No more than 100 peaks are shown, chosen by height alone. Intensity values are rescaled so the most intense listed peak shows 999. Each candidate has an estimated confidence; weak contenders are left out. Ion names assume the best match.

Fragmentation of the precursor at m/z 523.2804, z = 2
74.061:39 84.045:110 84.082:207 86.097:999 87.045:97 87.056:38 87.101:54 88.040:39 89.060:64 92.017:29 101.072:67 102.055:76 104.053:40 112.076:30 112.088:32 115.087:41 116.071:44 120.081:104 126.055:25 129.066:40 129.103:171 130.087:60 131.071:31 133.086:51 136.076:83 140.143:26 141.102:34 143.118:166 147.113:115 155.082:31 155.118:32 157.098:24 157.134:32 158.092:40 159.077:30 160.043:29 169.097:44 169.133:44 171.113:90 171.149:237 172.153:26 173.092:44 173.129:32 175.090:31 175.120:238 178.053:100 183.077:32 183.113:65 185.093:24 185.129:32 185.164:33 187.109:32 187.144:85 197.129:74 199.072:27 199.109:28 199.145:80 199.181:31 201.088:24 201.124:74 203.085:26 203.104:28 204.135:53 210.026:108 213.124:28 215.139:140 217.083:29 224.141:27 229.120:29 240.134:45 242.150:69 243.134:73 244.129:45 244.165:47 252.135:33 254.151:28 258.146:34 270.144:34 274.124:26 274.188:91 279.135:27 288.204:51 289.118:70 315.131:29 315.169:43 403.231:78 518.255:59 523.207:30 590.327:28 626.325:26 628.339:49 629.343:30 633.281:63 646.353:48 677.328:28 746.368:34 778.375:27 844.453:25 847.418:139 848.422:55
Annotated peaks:
y1 175.120
y3 403.231
y4 518.255
y5 633.281
y6 746.368
y7 847.418
b2 199.145
y1-NH3 158.092
a2 171.149
imm. T 74.061
imm. E-H2O 84.045
imm. L/I 86.097
imm. D 88.040
imm. E 102.055
imm. R-NH3 112.088
imm. L/I M+1 87.101
a2 M+1 172.153
y7 M+1 848.422
Peptide call: VVTLDDVER, 0.99
PTMs: none
Share of listed intensity explained: 36%
Backbone bonds with an ion: 6 of 8
Protein: Phenylalanine--tRNA ligase beta subunit (pheT, I7G3K9)
Stretches of unproven order: V7-E8

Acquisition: Source species: Mycolicibacterium smegmatis MC2 155. Anti-FLAG co-IP, SDS-PAGE, in-gel DTT/iodoacetamide and trypsin digestion, C18 desalting; Ultimate 3000 nano-LC, 150-min gradient, Q Exactive Orbitrap, data-dependent top10 HCD. Recorded for this sample: strain: MC2155; treatment: anti-FLAG co-immunoprecipitation. The protease here was trypsin. MS used: Q Exactive.